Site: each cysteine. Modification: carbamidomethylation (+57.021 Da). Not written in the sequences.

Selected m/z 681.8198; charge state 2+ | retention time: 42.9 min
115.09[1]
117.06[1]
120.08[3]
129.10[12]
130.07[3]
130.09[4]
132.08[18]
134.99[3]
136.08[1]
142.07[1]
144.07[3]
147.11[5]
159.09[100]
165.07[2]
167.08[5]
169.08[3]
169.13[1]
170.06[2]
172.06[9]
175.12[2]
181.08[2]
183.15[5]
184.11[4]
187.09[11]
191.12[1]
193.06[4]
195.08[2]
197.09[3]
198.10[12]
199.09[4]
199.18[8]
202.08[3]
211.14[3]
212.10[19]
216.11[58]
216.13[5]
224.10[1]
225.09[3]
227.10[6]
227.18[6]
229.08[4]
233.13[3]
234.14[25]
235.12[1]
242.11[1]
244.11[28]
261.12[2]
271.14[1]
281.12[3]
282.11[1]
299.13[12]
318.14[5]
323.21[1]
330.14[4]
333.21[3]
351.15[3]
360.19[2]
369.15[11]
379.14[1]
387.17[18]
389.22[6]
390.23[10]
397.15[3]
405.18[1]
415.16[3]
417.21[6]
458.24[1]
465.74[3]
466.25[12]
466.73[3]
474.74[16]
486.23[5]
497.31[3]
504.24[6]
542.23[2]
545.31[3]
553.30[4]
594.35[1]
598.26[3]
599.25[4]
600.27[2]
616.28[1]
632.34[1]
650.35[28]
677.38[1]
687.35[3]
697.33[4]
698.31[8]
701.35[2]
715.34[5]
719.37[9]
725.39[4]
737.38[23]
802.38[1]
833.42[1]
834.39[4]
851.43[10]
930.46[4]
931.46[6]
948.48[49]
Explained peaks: 147.11 is y1 | 234.14 is y2 | 333.21 is y3 | 390.23 is y4 | 553.30 is y5 | 650.35 is y6 | 737.38 is y7 | 851.43 is y8 | 948.48 is y9 | 474.74 is y9++ | 172.06 is b1 | 229.08 is b2 | 415.16 is b3 | 129.10 is y1-H2O | 130.09 is y1-NH3 | 216.13 is y2-H2O | 632.34 is y6-H2O | 719.37 is y7-H2O | 360.19 is y7-H2O++ | 833.42 is y8-H2O | 834.39 is y8-NH3 | 417.21 is y8-H2O++ | 930.46 is y9-H2O | 931.46 is y9-NH3 | 465.74 is y9-H2O++ | 397.15 is b3-H2O | 144.07 is a1 | 387.17 is a3 | 184.11 is internal-PN-CO | 202.08 is internal-NS | 212.10 is internal-PN | 216.11 is internal-GW-CO | 233.13 is internal-PY-CO | 244.11 is internal-GW | 261.12 is internal-PY | 281.12 is internal-PNS-H2O | 299.13 is internal-PNS | 318.14 is internal-PYG | 405.18 is internal-SPYG | 504.24 is internal-PYGVS | 616.28 is internal-PNSPYG | 136.08 is imm. Y | 159.09 is imm. W
Proposed peptide: [Acetyl]-EGWPNSPYGVSK (high)
PTMs: acetylation on the N-terminus
Elemental formula: C62H87N15O20
Theoretical neutral mass: 1361.6252 Da
Bond coverage: 11 of 11
Protein: Carbonyl reductase [NADPH] 3 (CBR3, O75828)
Position in protein: 187-198
Species: Homo sapiens
Observed mass: 1361.625 Da
Order not fixed by the main ion series: none

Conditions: The biological material was derived from Homo sapiens. The digestion used trypsin. Fragmentation | HCD.